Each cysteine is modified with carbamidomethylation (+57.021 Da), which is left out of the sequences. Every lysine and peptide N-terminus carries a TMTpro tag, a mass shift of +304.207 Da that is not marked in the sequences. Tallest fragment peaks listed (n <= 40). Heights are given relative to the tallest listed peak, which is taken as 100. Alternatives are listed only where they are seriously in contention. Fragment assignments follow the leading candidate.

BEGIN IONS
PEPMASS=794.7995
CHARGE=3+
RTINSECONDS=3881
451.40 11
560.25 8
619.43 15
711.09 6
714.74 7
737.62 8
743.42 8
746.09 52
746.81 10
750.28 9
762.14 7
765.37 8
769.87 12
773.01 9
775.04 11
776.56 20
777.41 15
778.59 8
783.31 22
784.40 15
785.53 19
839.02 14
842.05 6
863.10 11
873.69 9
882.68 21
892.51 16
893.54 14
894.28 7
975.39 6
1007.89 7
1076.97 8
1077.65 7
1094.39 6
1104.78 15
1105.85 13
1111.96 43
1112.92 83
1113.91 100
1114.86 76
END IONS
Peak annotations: {"y1": 451.40, "y3": 619.43, "b7(2+)": 746.09, "b9(2+)": 839.02, "b10-18(2+)": 873.69, "b10(2+)": 882.68, "y6": 892.51}
Hits:
1. KRPEQQDVSSPAK [very strong]
Chemical formula: C85[13C]21H179N23[15N]6O31
Mass error: -3.4 ppm
Matched intensity: 19%
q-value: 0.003
From protein: Serine/threonine-protein kinase WNK2 (WNK2, Q9Y3S1)
Protein's organism: Homo sapiens
Neutral mass: 2381.377 Da
Stretches of unproven order: K1-D7, V8-S9, P11-A12

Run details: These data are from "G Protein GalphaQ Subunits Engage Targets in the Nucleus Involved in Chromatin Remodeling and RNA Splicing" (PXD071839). Organism(s): Homo sapiens. The sample: strain: HEK293A; material: cells; extract: streptavidin pulldown of biotinylated proteins; multiplexed conditions: Galphaq(Q209L)-TurboID, Galphaq(wild type)-TurboID, TurboID-CaaX control. Protease: trypsin. Setup: Orbitrap Fusion, CID. Low-resolution MS/MS; allow 0.5 m/z on fragment masses.